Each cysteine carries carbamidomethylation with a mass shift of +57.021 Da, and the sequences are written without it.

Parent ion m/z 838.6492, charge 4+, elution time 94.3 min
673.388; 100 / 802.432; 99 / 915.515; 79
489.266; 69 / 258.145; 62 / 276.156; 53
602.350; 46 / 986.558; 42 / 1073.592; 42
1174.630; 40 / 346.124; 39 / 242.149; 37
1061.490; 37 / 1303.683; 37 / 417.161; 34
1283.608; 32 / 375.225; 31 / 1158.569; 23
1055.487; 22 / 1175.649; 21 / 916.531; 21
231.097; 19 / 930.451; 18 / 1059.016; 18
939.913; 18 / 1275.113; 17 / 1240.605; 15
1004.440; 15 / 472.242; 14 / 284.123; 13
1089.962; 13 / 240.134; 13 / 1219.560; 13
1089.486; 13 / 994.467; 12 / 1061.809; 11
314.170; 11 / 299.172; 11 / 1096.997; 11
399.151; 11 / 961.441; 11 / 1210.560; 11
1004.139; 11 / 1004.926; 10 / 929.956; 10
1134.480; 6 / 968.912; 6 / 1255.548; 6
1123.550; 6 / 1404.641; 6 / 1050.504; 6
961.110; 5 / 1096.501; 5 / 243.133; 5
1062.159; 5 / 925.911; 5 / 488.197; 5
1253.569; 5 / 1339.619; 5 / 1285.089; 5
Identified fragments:
- 673.388: y6+
- 802.432: y7+
- 915.515: y8+
- 489.266: y4+
- 258.145: y2-H2O+
- 276.156: y2+
- 602.350: y5+
- 986.558: y9+
- 1073.592: y10+
- 1174.630: y11+
- 346.124: int(TED)
- 242.149: b3+
- 1303.683: y12+
- 417.161: int(ATED)
- 1283.608: y23++
- 375.225: y3+
- 1158.569: y21++
- 231.097: int(TE)
- 1275.113: y23-NH3++
- 472.242: b5+
- 1089.486: b20++
- 994.467: y18++
- 314.170: int(ALE)
- 299.172: int(ALN)
- 243.133: int(IE)
Candidate peptides:
#1 AVATEDAQSYAEKEGLSFIETSALEALNVEK with a calcium ion in place of two protons (+37.947 Da) (unlocalised): 0.90
Observed mass: 3350.568 Da

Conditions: The biological material was derived from Arabidopsis thaliana. The proteins were cleaved with trypsin. Spectrometer: Q Exactive.